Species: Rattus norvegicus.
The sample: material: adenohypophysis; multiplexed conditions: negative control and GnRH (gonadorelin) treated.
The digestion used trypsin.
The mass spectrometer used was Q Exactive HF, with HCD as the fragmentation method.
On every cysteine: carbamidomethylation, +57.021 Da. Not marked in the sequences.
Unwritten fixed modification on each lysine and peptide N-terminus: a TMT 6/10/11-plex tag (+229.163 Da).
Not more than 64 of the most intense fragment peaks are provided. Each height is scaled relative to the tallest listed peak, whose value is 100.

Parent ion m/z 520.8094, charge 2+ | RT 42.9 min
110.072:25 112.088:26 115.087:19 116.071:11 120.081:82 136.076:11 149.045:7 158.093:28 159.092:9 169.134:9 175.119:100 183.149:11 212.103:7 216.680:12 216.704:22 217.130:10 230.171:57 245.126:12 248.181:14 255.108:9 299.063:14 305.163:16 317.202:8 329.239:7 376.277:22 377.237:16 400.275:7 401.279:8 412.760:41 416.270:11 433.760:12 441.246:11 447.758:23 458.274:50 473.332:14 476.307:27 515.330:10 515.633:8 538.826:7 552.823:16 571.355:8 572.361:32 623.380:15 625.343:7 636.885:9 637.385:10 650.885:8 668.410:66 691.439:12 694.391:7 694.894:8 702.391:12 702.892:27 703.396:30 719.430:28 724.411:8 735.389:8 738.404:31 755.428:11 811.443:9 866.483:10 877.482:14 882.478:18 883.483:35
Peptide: SVVGFFR
Reliability: 98%
Calculated monoisotopic mass: 1039.6018 Da; Error: +2.4 ppm; Share of listed intensity explained: 34%; Cleavages seen: 6 of 6; Protein match: Protein disulfide-isomerase A3 (Pdia3, P11598); Position in protein: 155-161; Species: Rattus norvegicus; Specificity: one end was not made by the enzyme; Residues whose order the peaks leave open: none
Identified fragments: y1 = 175.119, y5 = 625.343, y6 = 724.411, b1 = 317.202, b2 = 416.270, b3 = 515.330, b4 = 572.361, b5 = 719.430, b6 = 866.483, y1-17 = 158.093, y2-17 = 305.163, immonium R-17 = 112.088, immonium F = 120.081, intact tag = 230.171